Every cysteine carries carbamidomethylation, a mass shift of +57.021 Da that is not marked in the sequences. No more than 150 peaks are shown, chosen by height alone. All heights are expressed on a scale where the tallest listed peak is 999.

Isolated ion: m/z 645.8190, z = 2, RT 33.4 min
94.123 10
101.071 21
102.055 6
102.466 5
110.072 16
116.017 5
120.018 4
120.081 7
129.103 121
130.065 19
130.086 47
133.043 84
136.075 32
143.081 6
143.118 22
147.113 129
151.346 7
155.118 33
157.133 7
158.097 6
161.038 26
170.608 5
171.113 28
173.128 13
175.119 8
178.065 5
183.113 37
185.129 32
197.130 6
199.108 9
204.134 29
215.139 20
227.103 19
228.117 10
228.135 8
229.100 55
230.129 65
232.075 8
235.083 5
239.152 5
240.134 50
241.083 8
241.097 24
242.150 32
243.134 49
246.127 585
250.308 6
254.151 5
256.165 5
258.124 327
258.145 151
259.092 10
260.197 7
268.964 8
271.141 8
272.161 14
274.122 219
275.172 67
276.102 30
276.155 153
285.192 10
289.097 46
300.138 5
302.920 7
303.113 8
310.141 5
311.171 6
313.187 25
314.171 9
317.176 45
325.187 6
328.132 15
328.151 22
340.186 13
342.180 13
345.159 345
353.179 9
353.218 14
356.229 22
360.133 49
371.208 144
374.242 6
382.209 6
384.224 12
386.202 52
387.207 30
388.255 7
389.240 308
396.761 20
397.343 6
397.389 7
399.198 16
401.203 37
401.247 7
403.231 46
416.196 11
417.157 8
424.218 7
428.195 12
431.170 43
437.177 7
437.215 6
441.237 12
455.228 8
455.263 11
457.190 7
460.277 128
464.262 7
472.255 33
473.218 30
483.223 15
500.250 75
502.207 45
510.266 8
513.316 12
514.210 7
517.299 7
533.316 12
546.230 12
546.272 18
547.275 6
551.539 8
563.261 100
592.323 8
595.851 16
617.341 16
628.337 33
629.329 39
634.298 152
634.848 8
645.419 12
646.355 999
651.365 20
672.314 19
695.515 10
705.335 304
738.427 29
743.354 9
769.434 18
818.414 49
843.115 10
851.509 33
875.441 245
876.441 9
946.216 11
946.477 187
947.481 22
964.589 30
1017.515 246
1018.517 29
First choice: CLAAGIAACQAGK 0.99
Mods: only the fixed ones
Chemical formula: C52H91N17O17S2
Monoisotopic mass: 1289.6220 Da
Mass error: +1.1 ppm
Share of listed intensity explained: 50%
Backbone bonds with an ion: 11 of 12
Protein: Methionine aminopeptidase (map, A0A0B7GVS1)
Location: 129-141
Cleavage: one end was not made by the enzyme
Order not shown by the fragments: C1-L2
Annotated peaks:
* 147.113 = y1+ +K
* 204.134 = y2+ +G
* 275.172 = y3+ +A
* 403.231 = y4+ +Q
* 563.261 = y5+ +C
* 634.298 = y6+ +A
* 705.335 = y7+ +A
* 818.414 = y8+ +I
* 875.441 = y9+ +G
* 946.477 = y10+ +A
* 1017.515 = y11+ +A
* 274.122 = b2+ +CL
* 345.159 = b3+ +A
* 416.196 = b4+ +A
* 473.218 = b5+ +G
* 129.103 = y1-H2O+
* 130.086 = y1-NH3+
* 258.145 = y3-NH3+
* 386.202 = y4-NH3+
* 546.230 = y5-NH3+
* 401.203 = y8-NH3++
* 133.043 = a1+
* 246.127 = a2+
* 143.081 = int(AA)
* 143.118 = int(GI-CO)
* 157.133 = int(LA-CO)
* 171.113 = int(GI)
* 185.129 = int(LA)
* 232.075 = int(AC)
* 242.150 = int(AGI)
* 256.165 = int(LAA)
* 289.097 = int(CQ)
* 303.113 = int(AAC)
* 313.187 = int(LAAG)
* 360.133 = int(ACQ)
* 417.157 = int(CQAG)
* 431.170 = int(AACQ)
* 101.071 = imm Q
* 387.207 = y4-NH3+ M+1
* 876.441 = y9+ M+1
* 947.481 = y10+ M+1
* 1018.517 = y11+ M+1

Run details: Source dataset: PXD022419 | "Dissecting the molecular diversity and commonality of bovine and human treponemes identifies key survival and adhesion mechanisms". Conditions of this sample: organism: Treponema phagedenis; material: cell pellet. The digesting enzyme was trypsin. Instrument of acquisition: Q Exactive.